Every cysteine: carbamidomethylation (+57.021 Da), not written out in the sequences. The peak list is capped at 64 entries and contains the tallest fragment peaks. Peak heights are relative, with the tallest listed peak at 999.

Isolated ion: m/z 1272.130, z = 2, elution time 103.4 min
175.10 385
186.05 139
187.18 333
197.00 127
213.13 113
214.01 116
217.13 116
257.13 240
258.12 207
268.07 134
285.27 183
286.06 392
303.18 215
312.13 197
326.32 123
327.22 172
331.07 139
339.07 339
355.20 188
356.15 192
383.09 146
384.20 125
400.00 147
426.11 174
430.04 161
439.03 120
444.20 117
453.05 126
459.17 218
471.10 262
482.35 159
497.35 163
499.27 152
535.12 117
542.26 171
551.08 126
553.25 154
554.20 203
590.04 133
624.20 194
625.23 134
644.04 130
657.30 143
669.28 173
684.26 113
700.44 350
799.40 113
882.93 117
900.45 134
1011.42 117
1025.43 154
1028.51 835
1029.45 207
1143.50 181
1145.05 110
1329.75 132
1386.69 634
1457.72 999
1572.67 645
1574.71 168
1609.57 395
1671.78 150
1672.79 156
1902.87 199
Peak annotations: 175.10 -> y1+ +R, 459.17 -> y4+ +GQV, 700.44 -> y6+ +QL, 799.40 -> y7+ +V, 900.45 -> y8+ +T, 1028.51 -> y9+ +Q, 1143.50 -> y10+ +D, 1329.75 -> y12+ +SV, 1386.69 -> y13+ +G, 1457.72 -> y14+ +A, 1572.67 -> y15+ +D, 1671.78 -> y16+ +V, 1902.87 -> y18+ +CA, 187.18 -> b2+ +GE, 286.06 -> b3+ +V, 499.27 -> b5+ +VN, 257.13 -> y2-NH3+, 554.20 -> y5-H2O+, 1011.42 -> y9-NH3+, 268.07 -> b3-H2O+, 553.25 -> b6-NH3+, 624.20 -> b7-NH3+, 471.10 -> a5+, 542.26 -> a6+, 1029.45 -> y9+ isotope, 1672.79 -> y16+ isotope
Sequence: GEVVNAACAVDAGSVDQTVQLGQVR
Estimated probability: 99%
Modifications: only the fixed ones; Molecular formula: C104H175N33O39S; Matched intensity: 56%; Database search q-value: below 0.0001; Protein: Type-1 fimbrial protein, A chain (fimA, P04128); Organism: Escherichia coli; Observed mass: 2542.245 Da; Stretches of unproven order: G1-E2, V4-N5, C8-A9, S14-V15, Q20-L21, G22-V24

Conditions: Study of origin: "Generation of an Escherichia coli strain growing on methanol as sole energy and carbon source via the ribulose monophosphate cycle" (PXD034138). The analysed material came from Escherichia coli. Sample details: material: cells. enzyme=trypsin. Recorded on Orbitrap Fusion Lumos. Expect fragment mass errors of up to 0.5 m/z.